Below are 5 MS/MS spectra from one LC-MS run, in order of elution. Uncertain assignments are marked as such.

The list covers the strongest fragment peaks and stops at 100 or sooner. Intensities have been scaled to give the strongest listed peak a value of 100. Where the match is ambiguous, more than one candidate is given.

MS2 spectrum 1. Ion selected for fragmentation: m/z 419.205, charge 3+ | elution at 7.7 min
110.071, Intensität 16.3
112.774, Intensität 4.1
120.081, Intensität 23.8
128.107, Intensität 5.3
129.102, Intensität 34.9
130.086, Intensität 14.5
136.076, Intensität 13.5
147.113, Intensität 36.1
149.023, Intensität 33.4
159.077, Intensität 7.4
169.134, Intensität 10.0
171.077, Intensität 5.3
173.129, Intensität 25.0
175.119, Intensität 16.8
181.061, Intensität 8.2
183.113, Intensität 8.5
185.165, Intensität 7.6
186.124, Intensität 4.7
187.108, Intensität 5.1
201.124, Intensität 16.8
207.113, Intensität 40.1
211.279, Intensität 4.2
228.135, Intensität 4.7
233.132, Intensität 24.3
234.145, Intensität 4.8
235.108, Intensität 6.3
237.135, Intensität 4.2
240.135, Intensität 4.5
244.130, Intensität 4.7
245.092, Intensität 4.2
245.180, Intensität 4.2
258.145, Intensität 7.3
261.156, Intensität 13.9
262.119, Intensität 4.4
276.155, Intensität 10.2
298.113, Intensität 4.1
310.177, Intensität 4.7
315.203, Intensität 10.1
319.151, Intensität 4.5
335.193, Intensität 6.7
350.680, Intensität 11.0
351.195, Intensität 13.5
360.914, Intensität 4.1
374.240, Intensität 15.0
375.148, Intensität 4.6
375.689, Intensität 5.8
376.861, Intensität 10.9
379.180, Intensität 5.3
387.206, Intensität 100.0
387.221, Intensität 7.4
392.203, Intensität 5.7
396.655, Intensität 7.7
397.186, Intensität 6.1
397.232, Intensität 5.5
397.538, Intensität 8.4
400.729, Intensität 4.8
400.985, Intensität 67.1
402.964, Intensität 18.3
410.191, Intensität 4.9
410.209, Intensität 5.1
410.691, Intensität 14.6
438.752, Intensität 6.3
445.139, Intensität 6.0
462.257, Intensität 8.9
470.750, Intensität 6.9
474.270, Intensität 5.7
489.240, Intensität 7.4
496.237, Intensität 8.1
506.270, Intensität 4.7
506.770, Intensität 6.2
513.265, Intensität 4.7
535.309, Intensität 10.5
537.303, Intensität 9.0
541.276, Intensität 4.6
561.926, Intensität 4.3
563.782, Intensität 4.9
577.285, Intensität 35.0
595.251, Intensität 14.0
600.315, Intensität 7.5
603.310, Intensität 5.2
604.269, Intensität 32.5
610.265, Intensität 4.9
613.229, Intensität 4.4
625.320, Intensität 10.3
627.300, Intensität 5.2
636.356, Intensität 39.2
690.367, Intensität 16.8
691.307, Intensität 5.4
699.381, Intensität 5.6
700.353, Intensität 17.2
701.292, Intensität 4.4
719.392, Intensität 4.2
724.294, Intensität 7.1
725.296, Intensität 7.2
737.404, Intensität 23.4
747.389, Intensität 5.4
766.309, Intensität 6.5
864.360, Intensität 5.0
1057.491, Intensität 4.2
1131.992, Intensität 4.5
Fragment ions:
* 129.102 = y1-H2O
* 130.086 = y1-NH3
* 136.076 = Imm-Y
* 147.113 = y1
* 244.130 = y2-NH3
* 261.156 = y2
* 374.240 = y3
* 397.232 = y6^2+
* 438.752 = y7-CH4SO^2+
* 445.139 = b4-H2O
* 470.750 = y7^2+
* 474.270 = y8-CH4SO^2+
* 506.270 = y8^2+
* 537.303 = y4
* 563.782 = y9^2+
* 701.292 = b6-H2O
* 864.360 = b7-H2O
Sequences that fit:
- EDAM[+15.9949]K[+57.0215]AYINK - uncertain, 40%
Precursor neutral mass: 1254.593 Da

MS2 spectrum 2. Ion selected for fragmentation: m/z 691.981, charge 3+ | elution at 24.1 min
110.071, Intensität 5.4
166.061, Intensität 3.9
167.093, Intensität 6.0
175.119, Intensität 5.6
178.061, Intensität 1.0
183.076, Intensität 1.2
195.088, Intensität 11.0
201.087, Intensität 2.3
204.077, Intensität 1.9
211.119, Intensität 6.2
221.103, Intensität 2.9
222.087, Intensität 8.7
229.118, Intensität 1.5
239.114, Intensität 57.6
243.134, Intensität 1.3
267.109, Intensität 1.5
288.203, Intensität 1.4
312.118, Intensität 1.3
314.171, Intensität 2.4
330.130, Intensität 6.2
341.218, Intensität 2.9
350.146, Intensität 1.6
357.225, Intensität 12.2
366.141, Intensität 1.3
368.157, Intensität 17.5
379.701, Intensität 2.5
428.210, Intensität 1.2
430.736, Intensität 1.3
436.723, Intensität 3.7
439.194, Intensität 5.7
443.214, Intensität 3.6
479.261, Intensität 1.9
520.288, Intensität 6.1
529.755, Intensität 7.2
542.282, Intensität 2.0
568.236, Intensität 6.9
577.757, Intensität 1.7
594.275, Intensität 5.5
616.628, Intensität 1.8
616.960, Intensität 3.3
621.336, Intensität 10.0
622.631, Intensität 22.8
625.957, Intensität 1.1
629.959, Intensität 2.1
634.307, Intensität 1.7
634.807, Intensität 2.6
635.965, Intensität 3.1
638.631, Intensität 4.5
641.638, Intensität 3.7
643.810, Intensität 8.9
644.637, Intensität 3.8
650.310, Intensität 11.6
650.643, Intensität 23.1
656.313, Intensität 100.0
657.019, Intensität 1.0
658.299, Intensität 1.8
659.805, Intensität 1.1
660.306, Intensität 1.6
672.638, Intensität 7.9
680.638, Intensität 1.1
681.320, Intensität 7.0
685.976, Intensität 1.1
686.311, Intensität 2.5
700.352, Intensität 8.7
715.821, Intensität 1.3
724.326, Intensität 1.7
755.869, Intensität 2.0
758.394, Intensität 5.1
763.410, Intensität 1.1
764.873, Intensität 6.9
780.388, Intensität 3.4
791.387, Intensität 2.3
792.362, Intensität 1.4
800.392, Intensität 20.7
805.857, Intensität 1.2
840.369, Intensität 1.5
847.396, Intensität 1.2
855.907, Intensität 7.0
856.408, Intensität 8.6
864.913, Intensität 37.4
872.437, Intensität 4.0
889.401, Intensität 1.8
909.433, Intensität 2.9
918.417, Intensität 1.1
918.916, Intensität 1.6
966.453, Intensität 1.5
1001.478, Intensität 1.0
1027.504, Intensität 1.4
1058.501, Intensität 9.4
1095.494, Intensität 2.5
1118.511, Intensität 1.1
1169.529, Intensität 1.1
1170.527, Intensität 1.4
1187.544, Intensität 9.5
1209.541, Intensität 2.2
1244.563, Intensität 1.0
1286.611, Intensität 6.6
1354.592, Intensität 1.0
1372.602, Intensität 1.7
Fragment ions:
* 110.071 = Imm-H
* 175.119 = y1
* 211.119 = a2
* 221.103 = b2-H2O
* 239.114 = b2
* 288.203 = y2
* 312.118 = internal-EAE-H2O
* 314.171 = internal-AEI
* 330.130 = internal-EAE
* 350.146 = b3-H2O
* 368.157 = b3
* 439.194 = b4
* 443.214 = internal-EAEI
* 568.236 = b5
* 594.275 = y4-NH3
* 658.299 = y16^3+
* 681.320 = b6
* 685.976 = p-H2O^3+
* 686.311 = p-NH3^3+
* 780.388 = b7
* 847.396 = y6-H2O
* 909.433 = b8
* 918.417 = y15^2+
* 918.916 = y15^2+ iso1
* 966.453 = b9
* 1095.494 = b10
* 1209.541 = b11
Sequences that fit:
- THEAEIVEGENH[+15.9949]TYC[+57.0215]IR - favoured, 65%
Precursor neutral mass: 2072.921 Da

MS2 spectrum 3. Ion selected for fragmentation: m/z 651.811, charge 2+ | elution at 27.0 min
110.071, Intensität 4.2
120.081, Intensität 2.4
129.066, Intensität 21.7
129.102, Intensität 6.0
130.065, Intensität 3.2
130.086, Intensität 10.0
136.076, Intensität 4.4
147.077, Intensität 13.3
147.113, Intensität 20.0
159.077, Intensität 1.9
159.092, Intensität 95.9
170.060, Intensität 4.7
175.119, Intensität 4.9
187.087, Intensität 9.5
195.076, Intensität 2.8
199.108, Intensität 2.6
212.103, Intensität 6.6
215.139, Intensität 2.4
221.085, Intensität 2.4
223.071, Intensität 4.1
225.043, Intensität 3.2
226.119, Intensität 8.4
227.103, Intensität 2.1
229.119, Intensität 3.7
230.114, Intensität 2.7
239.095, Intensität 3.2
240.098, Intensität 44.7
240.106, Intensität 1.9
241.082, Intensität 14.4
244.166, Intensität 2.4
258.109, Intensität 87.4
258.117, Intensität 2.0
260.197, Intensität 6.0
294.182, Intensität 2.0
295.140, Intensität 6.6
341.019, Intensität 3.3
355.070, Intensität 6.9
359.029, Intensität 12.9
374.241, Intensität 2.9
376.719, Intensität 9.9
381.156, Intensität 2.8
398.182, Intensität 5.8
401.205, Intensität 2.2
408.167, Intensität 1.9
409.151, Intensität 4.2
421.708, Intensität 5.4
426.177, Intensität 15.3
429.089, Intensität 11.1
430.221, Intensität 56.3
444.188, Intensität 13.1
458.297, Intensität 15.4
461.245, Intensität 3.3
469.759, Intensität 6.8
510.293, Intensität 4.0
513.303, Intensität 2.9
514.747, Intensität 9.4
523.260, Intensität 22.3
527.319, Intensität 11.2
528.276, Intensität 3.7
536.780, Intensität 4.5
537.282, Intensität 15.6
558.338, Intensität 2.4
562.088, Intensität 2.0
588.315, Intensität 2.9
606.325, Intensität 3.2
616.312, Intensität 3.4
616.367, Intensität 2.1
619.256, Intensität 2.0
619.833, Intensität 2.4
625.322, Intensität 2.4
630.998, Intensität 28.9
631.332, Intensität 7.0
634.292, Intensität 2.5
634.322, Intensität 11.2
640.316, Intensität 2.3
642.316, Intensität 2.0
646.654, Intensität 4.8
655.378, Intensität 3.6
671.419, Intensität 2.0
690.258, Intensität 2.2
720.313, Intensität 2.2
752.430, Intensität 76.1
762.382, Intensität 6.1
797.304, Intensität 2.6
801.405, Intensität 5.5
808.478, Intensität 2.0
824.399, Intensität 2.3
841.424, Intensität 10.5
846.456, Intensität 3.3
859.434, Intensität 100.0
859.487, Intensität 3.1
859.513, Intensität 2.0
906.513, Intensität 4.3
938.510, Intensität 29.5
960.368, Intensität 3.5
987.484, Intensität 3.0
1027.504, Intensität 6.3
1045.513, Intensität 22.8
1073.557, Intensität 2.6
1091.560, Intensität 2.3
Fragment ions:
* 129.102 = y1-H2O
* 130.086 = y1-NH3
* 147.113 = y1
* 159.092 = Imm-W
* 215.139 = internal-TI
* 226.119 = internal-PQ
* 230.114 = a2
* 240.098 = b2-H2O
* 241.082 = b2-NH3
* 258.109 = b2
* 260.197 = y2
* 421.708 = y7-NH3^2+
* 426.177 = b3-H2O
* 430.221 = y7^2+
* 444.188 = b3
* 514.747 = y8-NH3^2+
* 523.260 = y8^2+
* 616.312 = y5-H2O
* 634.322 = y5
* 762.382 = y6
* 841.424 = y7-H2O
* 859.434 = y7
* 1027.504 = y8-H2O
* 1045.513 = y8
Sequences that fit:
- EQWPQC[+57.0215]P[+15.9949]TIK - favoured, 70%
Precursor neutral mass: 1301.607 Da

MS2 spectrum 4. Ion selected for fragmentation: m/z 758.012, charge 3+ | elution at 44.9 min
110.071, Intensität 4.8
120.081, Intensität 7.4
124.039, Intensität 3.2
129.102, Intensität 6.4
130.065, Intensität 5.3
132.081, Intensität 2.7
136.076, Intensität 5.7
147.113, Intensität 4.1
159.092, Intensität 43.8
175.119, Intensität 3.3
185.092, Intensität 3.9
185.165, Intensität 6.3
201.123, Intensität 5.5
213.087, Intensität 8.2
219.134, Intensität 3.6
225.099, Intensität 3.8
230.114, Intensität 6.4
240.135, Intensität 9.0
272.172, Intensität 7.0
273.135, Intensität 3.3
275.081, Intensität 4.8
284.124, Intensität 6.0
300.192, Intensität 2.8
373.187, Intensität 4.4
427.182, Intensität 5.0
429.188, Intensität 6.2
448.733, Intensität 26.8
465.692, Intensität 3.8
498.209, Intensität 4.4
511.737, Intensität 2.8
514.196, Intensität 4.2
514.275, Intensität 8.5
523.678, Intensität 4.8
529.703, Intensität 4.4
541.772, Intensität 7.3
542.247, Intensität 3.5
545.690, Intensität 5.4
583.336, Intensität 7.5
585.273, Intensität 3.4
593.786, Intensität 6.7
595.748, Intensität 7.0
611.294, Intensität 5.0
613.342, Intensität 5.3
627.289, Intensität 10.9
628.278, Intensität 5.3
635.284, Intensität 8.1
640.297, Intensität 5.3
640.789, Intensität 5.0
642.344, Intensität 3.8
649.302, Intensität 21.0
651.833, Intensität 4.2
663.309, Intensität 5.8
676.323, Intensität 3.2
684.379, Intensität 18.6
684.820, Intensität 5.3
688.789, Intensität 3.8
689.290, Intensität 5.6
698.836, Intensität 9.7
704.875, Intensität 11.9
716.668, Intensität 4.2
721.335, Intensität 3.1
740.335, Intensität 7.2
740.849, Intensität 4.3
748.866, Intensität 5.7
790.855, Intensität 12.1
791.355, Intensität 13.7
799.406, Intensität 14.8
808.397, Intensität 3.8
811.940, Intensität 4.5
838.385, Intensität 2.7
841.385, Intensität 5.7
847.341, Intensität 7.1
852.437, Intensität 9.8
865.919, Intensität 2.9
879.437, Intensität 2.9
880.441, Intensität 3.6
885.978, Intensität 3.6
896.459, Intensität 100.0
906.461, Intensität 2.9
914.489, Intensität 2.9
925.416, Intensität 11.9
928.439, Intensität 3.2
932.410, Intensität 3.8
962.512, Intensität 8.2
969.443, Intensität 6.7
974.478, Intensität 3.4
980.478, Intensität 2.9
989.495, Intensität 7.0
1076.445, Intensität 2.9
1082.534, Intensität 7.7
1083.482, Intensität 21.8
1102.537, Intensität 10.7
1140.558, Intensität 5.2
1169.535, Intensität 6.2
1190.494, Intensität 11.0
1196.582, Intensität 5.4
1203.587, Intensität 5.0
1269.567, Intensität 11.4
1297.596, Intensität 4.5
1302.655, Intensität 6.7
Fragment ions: none
Sequences that fit: unknown
Precursor neutral mass: 2271.014 Da

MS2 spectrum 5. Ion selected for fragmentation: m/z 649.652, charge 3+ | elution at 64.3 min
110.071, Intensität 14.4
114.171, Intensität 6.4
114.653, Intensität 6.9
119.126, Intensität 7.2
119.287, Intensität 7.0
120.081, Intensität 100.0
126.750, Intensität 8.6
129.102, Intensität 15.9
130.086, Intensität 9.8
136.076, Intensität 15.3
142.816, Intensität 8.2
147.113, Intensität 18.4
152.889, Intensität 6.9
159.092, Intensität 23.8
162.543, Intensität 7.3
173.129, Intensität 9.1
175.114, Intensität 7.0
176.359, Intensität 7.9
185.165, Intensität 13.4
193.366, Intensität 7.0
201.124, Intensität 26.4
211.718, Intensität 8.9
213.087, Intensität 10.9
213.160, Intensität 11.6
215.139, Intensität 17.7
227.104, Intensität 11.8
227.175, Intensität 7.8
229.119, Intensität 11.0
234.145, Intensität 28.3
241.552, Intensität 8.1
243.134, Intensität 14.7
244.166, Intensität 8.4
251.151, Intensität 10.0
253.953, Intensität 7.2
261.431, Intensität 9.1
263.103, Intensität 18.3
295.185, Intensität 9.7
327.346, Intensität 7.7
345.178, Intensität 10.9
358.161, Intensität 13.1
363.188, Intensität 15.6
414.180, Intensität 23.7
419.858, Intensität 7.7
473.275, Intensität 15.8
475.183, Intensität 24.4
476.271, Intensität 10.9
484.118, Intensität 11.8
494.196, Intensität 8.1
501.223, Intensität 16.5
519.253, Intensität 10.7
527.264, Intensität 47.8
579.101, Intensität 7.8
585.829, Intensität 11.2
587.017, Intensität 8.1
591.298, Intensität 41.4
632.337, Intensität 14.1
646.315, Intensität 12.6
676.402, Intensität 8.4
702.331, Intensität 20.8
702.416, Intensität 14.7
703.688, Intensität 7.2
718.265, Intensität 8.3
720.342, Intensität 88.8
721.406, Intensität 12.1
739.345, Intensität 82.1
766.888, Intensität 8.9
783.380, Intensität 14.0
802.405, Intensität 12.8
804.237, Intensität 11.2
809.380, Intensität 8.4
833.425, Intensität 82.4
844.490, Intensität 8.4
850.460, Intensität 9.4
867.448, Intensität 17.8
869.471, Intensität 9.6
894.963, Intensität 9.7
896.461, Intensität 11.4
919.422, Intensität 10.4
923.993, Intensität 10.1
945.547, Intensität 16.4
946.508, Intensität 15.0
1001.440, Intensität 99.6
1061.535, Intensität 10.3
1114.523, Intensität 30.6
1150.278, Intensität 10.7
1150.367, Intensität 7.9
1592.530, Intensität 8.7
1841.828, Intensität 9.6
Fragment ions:
* 110.071 = Imm-H
* 120.081 = Imm-F
* 129.102 = y1-H2O
* 130.086 = y1-NH3
* 147.113 = y1
* 201.124 = internal-DL-CO
* 213.087 = internal-PD
* 215.139 = internal-LE-CO
* 227.175 = internal-LL
* 229.119 = internal-DL
* 234.145 = y2
* 243.134 = internal-LE
* 251.151 = b2
* 263.103 = internal-DF
* 345.178 = y3-H2O
* 358.161 = internal-LED
* 363.188 = y3
* 414.180 = b3
* 475.183 = internal-PDFD
* 476.271 = y4
* 501.223 = b8^2+
* 527.264 = b4
* 591.298 = y5
* 702.331 = y6-H2O
* 720.342 = y6
* 739.345 = b6
* 833.425 = y7
* 946.508 = y8
* 1001.440 = b8
* 1061.535 = y9
* 1114.523 = b9
Sequences that fit:
- HLM[+31.9898]LPDFDLLEDIESK - probable, 90%
Formula: C86H135N19O30S; Calculated mass: 1945.9343 Da; Intensity explained: 62%; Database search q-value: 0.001; Precursor neutral mass: 1945.934 Da

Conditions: The sample analysed here came from Homo sapiens. Sample details: material: PBMC-derived macrophages; treatment: untreated; time: 48 h; medium: RPMI-1640 with 5% human serum and M-CSF. The peptides result from digestion with trypsin. The peptide ions were fragmented by HCD; the mass spectrometer was Orbitrap Exploris 480.